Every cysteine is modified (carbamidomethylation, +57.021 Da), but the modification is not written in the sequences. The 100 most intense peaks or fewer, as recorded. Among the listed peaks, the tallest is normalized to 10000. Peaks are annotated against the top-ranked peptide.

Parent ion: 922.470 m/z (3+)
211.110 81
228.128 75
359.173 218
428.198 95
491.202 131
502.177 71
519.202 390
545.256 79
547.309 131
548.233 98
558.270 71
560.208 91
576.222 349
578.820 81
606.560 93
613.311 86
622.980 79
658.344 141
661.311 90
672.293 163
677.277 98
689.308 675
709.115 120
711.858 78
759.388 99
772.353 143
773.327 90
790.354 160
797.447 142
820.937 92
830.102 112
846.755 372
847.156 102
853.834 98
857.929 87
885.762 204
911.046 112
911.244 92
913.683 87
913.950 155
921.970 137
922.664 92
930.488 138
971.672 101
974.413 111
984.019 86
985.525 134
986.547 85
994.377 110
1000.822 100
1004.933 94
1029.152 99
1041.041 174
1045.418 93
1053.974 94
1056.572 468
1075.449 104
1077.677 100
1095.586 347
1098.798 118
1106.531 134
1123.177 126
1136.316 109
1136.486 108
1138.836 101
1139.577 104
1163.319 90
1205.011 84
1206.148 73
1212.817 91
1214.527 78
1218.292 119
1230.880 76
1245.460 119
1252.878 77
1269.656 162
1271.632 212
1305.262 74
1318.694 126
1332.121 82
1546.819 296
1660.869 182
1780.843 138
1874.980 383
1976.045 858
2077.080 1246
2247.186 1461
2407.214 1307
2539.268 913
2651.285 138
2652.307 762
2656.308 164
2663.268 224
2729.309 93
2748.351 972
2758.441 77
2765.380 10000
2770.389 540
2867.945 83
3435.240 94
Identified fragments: {"547.309": "y5", "797.447": "y7", "985.525": "y9", "1056.572": "y10", "1318.694": "y12", "1546.819": "y14", "1660.869": "y15", "1874.980": "y16", "1976.045": "y17", "2077.080": "y18", "1095.586": "y19(2+)", "2247.186": "y20", "2407.214": "y21", "1269.656": "y22(2+)", "846.755": "y22(3+)", "2652.307": "y23", "359.173": "b3", "519.202": "b4", "576.222": "b5", "689.308": "b6", "790.354": "b7", "1780.843": "b15", "211.110": "b2-NH3", "502.177": "b4-NH3", "672.293": "b6-NH3", "772.353": "b7-H2O", "773.327": "b7-NH3", "548.233": "a5", "661.311": "a6", "2765.380": "parent"}
ID: INMCGLTTK[hydroxyisobutyryl]NLDYVATSIHEAVTK (90%)
PTMs: hydroxyisobutyrylation on K9 | Formula: C119H197N31O40S2 | Calculated mass: 2764.3776 Da | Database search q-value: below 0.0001

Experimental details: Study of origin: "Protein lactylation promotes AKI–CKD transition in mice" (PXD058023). The material is from Mus musculus. Sample conditions: material: kidney. Proteolysis was carried out with trypsin. Tandem mass spectra were obtained on timsTOF Pro. Fragment peaks have been charge-reduced to 1+ wherever their charge could be determined.